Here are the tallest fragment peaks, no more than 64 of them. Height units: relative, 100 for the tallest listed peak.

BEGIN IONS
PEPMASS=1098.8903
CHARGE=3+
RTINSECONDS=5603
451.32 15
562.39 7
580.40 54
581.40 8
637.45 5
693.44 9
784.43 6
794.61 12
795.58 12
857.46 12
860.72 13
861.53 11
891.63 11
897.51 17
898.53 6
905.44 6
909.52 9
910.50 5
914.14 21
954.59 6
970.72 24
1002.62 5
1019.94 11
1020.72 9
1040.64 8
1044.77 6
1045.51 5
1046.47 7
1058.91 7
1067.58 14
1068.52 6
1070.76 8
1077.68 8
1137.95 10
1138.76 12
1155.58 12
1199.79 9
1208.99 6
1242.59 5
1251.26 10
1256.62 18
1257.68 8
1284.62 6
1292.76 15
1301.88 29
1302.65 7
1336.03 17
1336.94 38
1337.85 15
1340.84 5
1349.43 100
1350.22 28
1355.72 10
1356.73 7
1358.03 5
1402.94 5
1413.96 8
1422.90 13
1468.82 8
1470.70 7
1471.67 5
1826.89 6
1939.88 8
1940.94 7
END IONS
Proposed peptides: {"[TMTpro]-NFAM[Oxidation]IGLGC[Carbamidomethyl]GEGGEIIVTDMDTIEK[TMTpro]": "firm, 99%"}
Mods: a TMTpro tag on the N-terminus, oxidation on M4, carbamidomethylation on C9 and a TMTpro tag on K25; Calculated mass: 3293.6479 Da; Precursor mass error: +0.4 ppm; Intensity explained: 69%; Cleavages seen: 18 of 24; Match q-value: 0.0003; Measured neutral mass: 3293.649 Da; Residues the ladder does not order: N1-A3, G8-C9, G10-E11, G12-E14
Fragment matches: 451.32 y1, 562.39 y2-H2O, 580.40 y2, 581.40 y2 iso1, 637.45 b3, 693.44 y3, 784.43 b4, 794.61 y4, 857.46 b14^2, 897.51 b5, 898.53 b5 iso1, 909.52 y5, 910.50 y5 iso1, 914.14 b15^2, 954.59 b6, 970.72 b16^2, 1019.94 b17^2, 1040.64 y6, 1067.58 b7, 1068.52 b7 iso1, 1070.76 b18^2, 1155.58 y7, 1199.79 y20^2, 1251.26 b21^2, 1256.62 y8, 1257.68 y8 iso1, 1284.62 b9, 1292.76 b22-H2O^2, 1301.88 b22^2, 1349.43 b23-H2O^2, 1355.72 y9, 1356.73 y9 iso1, 1358.03 b23^2, 1413.96 b24-H2O^2, 1422.90 b24^2, 1468.82 y10, 1470.70 b11, 1471.67 b11 iso1, 1826.89 b15, 1939.88 b16, 1940.94 b16 iso1

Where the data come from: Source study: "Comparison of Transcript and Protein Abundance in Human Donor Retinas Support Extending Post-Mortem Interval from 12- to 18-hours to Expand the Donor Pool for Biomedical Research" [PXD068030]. The origin of the sample is Homo sapiens. Sample conditions: material: retina (macular punch inferior to fovea); mixed in multiplex: post-mortem interval 12 h and 18 h, 7 donors; fraction: high pH fraction 26% acetonitrile. Digestion protease: trypsin. These are CID spectra acquired on Orbitrap Eclipse. MS2 resolution: low (0.5 m/z tolerance).